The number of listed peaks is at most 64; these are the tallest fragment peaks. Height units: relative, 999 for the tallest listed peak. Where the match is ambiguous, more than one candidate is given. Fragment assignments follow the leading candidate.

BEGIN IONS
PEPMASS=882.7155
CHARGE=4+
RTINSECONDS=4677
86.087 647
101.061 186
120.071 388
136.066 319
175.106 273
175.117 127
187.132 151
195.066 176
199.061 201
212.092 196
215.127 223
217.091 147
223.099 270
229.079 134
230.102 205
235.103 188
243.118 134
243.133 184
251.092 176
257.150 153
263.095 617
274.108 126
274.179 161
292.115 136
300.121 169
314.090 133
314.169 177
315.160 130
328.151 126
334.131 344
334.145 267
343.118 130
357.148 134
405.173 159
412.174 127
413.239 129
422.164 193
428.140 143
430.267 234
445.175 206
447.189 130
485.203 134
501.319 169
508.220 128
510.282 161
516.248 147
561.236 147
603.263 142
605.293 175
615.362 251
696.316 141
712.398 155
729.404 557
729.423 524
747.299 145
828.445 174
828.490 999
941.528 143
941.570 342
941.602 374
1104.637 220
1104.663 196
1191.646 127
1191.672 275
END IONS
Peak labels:
y_1 +R 175.117
y_2 +V 274.179
y_3^2 +V 187.132
y_4 +G 430.267
y_5 +A 501.319
y_6 +N 615.362
y_7 +N 729.404
y_8 +V 828.490
y_9 +L 941.570
y_10 +Y 1104.637
y_11 +S 1191.646
b_2 +FD 263.095
b_3 +A 334.145
b_4 +A 405.173
y_4-NH3 413.239
y_7-NH3 712.398
b_6-H2O 603.263
b_8-H2O 747.299
a_2 235.103
internal-ESG 274.108
internal-IEA 314.169
internal-NNAG 357.148
Peptide call: FDAASESGFIEAIQTIVQSDGGLSYLVNNAGVVR (0.90)
PTMs: none | Chemical formula: C155H243N41O53 | Intensity explained: 39% | Protein match: 3-oxoacyl-[acyl-carrier-protein] reductase (fabG, A0AAW8XDG8) | Measured neutral mass: 3526.833 Da | Residues the ladder does not order: F1-D2, S5-L23

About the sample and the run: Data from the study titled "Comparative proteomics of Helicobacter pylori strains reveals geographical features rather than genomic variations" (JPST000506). Protein digestion was performed with trypsin.